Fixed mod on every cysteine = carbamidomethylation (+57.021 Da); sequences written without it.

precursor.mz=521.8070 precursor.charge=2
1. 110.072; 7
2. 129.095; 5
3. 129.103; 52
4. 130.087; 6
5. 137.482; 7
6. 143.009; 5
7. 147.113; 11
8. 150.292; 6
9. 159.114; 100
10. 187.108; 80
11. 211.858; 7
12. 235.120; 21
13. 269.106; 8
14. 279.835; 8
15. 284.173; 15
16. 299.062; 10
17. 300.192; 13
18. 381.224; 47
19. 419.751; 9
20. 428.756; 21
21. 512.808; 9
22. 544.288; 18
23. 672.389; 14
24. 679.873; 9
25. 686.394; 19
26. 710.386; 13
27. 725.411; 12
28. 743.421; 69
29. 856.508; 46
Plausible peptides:
* SVIAKYPHK, probability 0.99
Modifications: none | Theoretical neutral mass: 1041.5971 Da | Mass error: +2.2 ppm | Source protein: DNA polymerase beta (POLB, P06746) | Residues: 44-52 | Taxon: Homo sapiens | Measured neutral mass: 1041.599 Da | Order taken from the database: S1-V2
Peak identities:
* 110.072 = imm(H)
* 129.103 = y1-H2O
* 130.087 = y1-NH3
* 147.113 = y1
* 159.114 = a2
* 187.108 = b2
* 235.120 = internal PH
* 284.173 = y2
* 300.192 = b3
* 381.224 = y3
* 428.756 = y7++
* 512.808 = prec-H2O++
* 544.288 = y4
* 672.389 = y5
* 743.421 = y6
* 856.508 = y7

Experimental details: The origin of the sample is Homo sapiens. The data were collected using HCD fragmentation.